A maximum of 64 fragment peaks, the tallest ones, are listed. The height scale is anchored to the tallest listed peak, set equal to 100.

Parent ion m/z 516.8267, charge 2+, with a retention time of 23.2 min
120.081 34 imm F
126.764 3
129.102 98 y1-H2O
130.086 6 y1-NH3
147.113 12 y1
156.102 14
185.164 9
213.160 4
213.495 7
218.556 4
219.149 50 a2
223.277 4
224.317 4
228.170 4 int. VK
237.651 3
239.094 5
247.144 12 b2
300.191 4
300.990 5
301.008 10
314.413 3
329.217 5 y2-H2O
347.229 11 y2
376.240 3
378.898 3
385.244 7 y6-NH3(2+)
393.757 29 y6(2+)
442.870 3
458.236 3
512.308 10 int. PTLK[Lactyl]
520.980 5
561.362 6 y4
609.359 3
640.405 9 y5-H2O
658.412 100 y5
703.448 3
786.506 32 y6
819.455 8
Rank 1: FVKPTLK[Lactyl]K - probable
Elemental formula: C50H85N11O12; Precursor error: +0.9 ppm; Backbone bonds with an ion: 5 of 7; Neutral mass: 1031.639 Da; Residues whose order the peaks leave open: F1-V2, T5-L6

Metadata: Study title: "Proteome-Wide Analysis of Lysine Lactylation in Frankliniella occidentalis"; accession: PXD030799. Biological source: Frankliniella sp. BIOUG14947-G11. Whole thrips ground in liquid nitrogen, urea lysis, TCA precipitation, trypsin digestion, anti-L-lactyllysine antibody immunoaffinity enrichment; nanoLC reversed-phase C18, 60 min gradient, Orbitrap data-dependent MS/MS (HCD). The sample: material: whole insect; extract: anti-lactyllysine immunoaffinity enrichment. Cleavage enzyme: trypsin. How were the spectra acquired? On Q Exactive HF, using HCD.